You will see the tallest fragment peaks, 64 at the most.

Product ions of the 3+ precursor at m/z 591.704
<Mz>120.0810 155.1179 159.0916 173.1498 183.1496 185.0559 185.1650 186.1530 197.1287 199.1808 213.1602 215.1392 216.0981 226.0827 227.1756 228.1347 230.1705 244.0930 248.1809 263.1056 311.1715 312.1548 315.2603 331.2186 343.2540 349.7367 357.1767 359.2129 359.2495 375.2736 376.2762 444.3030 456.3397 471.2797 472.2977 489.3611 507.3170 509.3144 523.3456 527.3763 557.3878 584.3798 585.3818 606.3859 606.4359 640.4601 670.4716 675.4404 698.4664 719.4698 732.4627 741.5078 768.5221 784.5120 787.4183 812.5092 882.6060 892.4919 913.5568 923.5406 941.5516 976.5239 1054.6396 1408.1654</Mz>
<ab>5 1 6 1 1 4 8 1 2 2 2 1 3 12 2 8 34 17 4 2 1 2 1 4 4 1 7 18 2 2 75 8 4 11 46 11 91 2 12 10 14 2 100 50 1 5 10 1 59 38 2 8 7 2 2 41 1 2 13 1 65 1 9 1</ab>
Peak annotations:
ion	m/z
b3	585.3818
y2	507.3170
y1	376.2762
b6	941.5516
b4	698.4664
y3	606.3859
b2	472.2977
b5	812.5092
y4	719.4698
tag ion	230.1705
b1	359.2129
int. NE	244.0930
a3	557.3878
a6	913.5568
int. NE-H2O	226.0827
a4	670.4716
b7	1054.6396
int. IN	228.1347
a2	444.3030
int. LV-CO	185.1650
int. INE	357.1767
a1	331.2186
int. NE-CO	216.0981
int. LI-CO	199.1808
int. LV	213.1602
a5	784.5120
y1-NH3	359.2495
int. LI	227.1756
b6-H2O	923.5406
Possible peptides:
* [TMT6plex]-ELIINEILVMK[TMT6plex] (99%)
PTMs: a TMT 6/10/11-plex tag on the N-terminus and a TMT 6/10/11-plex tag on K11
Bonds covered: 10 of 10
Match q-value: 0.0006
Protein match: Serine/threonine-protein kinase PAK 2 (PAK2, Q13177)
Taxon: Homo sapiens
Neutral mass: 1772.090 Da
Order taken from the database: none

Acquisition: The sample analysed here came from Homo sapiens. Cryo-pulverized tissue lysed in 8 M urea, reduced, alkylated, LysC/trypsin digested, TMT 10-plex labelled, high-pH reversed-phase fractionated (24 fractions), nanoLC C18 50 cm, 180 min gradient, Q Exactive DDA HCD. Sample details: material: lung tissue; clinical group: never-smoker lung adenocarcinoma without EGFR or ALK alteration; extract: tryptic peptides, high-pH reversed-phase fraction, global proteome; fraction: 15. Proteolytic enzyme: trypsin. Fragmentation by HCD; spectra measured on Q Exactive.